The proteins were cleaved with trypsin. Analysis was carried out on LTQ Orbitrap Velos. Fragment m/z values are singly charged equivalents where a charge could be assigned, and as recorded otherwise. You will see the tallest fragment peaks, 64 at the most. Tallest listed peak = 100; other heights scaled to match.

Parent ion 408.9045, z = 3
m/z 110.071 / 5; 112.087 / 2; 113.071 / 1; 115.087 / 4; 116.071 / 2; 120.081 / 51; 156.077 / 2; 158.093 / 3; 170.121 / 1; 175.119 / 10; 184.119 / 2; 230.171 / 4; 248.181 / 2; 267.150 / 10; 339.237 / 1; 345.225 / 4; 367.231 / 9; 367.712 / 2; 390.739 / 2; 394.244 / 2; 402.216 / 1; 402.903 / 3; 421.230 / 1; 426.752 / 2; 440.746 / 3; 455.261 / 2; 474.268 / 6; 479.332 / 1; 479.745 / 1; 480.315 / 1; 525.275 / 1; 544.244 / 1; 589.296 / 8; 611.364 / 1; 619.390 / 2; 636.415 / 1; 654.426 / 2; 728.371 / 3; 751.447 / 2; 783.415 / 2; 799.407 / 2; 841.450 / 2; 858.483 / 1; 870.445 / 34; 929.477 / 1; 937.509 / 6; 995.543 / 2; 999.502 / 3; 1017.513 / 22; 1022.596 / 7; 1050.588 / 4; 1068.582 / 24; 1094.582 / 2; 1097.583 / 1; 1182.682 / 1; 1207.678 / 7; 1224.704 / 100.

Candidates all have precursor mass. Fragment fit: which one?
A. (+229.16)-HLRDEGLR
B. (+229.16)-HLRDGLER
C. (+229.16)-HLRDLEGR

A

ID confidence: 99%
Annotated peaks: 175.119 [y1], 345.225 [y3], 474.268 [y4], 589.296 [y5], 858.483 [y7], 367.231 [b1], 184.119 [b1++], 480.315 [b2], 636.415 [b3], 751.447 [b4], 440.746 [b5++], 937.509 [b6], 1050.588 [b7], 158.093 [y1-NH3], 728.371 [y6-NH3], 841.450 [y7-NH3], 421.230 [y7-NH3++], 619.390 [b3-NH3], 367.712 [b4-NH3++], 339.237 [a1], 1022.596 [a7], 402.903 [precursor-H2O+++], 1224.704 [precursor], 110.071 [Imm-H], 112.087 [Imm-R-NH3], 230.171 [intact tag]